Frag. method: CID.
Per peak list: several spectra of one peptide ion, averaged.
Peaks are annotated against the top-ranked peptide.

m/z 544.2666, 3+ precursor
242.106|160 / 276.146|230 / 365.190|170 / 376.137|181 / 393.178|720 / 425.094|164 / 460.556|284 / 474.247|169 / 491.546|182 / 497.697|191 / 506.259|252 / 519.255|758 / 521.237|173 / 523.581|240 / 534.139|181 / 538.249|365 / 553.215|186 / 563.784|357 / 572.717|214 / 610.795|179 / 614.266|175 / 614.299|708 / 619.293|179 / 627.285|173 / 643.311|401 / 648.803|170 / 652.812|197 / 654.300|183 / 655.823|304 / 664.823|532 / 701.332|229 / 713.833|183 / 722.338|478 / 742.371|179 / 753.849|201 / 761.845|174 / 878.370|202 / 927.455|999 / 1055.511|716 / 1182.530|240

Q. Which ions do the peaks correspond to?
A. 506.259 y4, 643.311 y5, 742.371 y6, 927.455 y8, 1055.511 y9, 614.299 y11++, 664.823 y12++, 519.255 y9-H2O++, 655.823 y12-H2O++, 610.795 b12-H2O++, 538.249 precursor-H2O+++, 365.190 internal-QVH

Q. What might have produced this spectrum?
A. TSNTTAQGQVHIMDK (99%)

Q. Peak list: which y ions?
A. y4, y5, y6, y8, y9, y11 and y12.

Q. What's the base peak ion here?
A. At m/z 927.455: y8, corresponding to the last 8 residues (GQVHIMDK), charge 1+.

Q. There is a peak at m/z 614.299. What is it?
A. m/z 614.299 = y11++; the last 11 residues (TAQGQVHIMDK), charge 2+.